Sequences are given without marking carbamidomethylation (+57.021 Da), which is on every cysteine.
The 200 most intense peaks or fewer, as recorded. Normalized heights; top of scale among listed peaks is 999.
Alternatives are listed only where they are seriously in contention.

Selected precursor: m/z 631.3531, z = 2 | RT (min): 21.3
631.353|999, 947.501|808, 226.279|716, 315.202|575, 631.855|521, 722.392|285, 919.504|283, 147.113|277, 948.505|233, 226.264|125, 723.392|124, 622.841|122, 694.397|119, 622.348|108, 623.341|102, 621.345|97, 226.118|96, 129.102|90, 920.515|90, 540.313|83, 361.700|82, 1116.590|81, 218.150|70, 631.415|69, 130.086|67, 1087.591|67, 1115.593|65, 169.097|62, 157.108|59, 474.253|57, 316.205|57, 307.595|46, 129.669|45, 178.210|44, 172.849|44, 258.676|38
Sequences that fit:
- RPAPAQTPQPAK	0.90
Mods: none
Formula: C55H92N18O16
Monoisotopic mass: 1260.6939 Da
Error: -1.8 ppm
Share of listed intensity explained: 83%
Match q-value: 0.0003
Protein's organism: Chlamydomonas reinhardtii
Measured neutral mass: 1260.692 Da
Order taken from the database: R1-Q6, P8-Q9
Peak labels:
y(1)-H2O	129.102
y(1)-NH3	130.086
y(1)	147.113
internal-PA	169.097
y(2)	218.150
internal-PQ	226.118
y(3)	315.202
y(3)+i	316.205
b(7)²⁺	361.700
b(9)²⁺	474.253
y(5)	540.313
b(6)	621.345
precursor-H2O²⁺	622.348
precursor-NH3²⁺	622.841
precursor-NH3²⁺+i	623.341
precursor²⁺	631.353
precursor²⁺+i	631.855
a(7)	694.397
b(7)	722.392
b(7)+i	723.392
y(9)-H2O	919.504
y(9)-H2O+i	920.515
b(9)	947.501
b(9)+i	948.505
y(11)-H2O	1087.591
b(11)	1115.593
b(11)+i	1116.590

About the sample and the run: Species listed for the study: Synechocystis sp. PCC 6803 and Chlamydomonas reinhardtii. The sample: extract: co-immunoprecipitation eluate, in-gel trypsin digest. Protease for the digest: trypsin. Method used for fragmentation: HCD.